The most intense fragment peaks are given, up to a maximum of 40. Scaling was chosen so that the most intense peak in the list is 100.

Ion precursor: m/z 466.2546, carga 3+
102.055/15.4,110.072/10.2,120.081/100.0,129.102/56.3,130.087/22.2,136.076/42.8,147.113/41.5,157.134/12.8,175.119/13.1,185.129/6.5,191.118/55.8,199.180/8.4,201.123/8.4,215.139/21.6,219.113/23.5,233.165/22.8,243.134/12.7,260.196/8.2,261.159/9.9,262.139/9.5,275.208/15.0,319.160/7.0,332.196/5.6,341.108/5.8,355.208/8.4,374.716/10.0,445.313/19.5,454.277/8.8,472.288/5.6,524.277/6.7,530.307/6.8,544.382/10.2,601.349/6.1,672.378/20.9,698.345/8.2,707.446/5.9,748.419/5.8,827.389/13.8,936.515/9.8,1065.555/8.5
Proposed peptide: AFIENDYVGIKK (confidence 99%)
Chemical formula: C65H101N15O19
Precursor error: +1.5 ppm
Cleavages seen: 8 of 11
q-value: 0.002
Species: Caenorhabditis elegans
Peaks accounted for: 102.055 Imm-E, 120.081 Imm-F, 129.102 y1-H2O+, 130.087 y1-NH3+, 136.076 Imm-Y, 147.113 y1+, 191.118 a2+, 215.139 internal IE-CO, 219.113 b2+, 233.165 internal FI-CO, 243.134 internal IE, 261.159 internal FI, 275.208 y2+, 332.196 b3+, 445.313 y4+, 524.277 y9-H2O++, 544.382 y5+, 707.446 y6+, 936.515 y8+, 1065.555 y9+

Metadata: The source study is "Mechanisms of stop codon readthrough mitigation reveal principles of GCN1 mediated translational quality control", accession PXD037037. Organisms in this study: Caenorhabditis elegans and Homo sapiens. The proteins had been digested by trypsin. Mass spectrometer Q Exactive HF, fragmentation HCD.